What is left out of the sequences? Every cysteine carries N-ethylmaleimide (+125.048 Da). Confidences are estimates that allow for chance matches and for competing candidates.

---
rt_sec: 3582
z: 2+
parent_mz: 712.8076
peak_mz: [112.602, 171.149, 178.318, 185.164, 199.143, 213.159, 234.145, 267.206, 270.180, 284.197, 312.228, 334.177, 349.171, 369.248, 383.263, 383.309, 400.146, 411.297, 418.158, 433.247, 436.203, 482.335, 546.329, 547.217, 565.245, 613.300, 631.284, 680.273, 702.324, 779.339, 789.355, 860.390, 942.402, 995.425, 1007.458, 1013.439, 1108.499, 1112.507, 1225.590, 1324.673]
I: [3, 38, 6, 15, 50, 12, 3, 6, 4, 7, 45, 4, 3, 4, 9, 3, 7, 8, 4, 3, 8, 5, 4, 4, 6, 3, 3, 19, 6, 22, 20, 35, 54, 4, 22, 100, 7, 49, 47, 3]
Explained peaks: y_4 at 631.284 | y_5 at 702.324 | y_6 at 789.355 | y_7 at 860.390 | y_8 at 1007.458 | y_9 at 1108.499 | b_4 at 418.158 | b_4-H2O at 400.146 | b_5-H2O at 547.217
Candidate: DSNTFASACLDR
Confidence: 99%
Modifications: only the fixed ones; Chemical formula: C58H89N17O23S; Error: -2.2 ppm; Matched intensity: 17%; Backbone bonds with an ion: 6 of 11; Order not fixed by the main ion series: D1-N3, C9-R12
Probably co-isolated: VVLVAYVDESDSK (2+), giving b_2 at 199.143 | y_2 at 234.145 | b_3 at 312.228 | y_3 at 349.171 | b_4 at 411.297 | y_4 at 436.203 | b_5 at 482.335 | y_5 at 565.245 | y_6 at 680.273 | y_7 at 779.339 | y_8 at 942.402 | y_9 at 1013.439 | y_10 at 1112.507 | y_11 at 1225.590

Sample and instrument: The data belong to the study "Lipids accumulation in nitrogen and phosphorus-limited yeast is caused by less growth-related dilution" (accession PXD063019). The study covers Yarrowia lipolytica and Rhodotorula toruloides. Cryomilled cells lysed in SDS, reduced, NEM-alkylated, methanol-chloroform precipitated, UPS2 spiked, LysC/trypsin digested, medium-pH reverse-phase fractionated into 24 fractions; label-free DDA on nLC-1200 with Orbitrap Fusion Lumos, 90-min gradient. Conditions of this sample: strain: IFO0880; material: cells; method: label-free data-dependent acquisition, Orbitrap Fusion Lumos. The proteins underwent trypsin digestion. Dissociation method: HCD.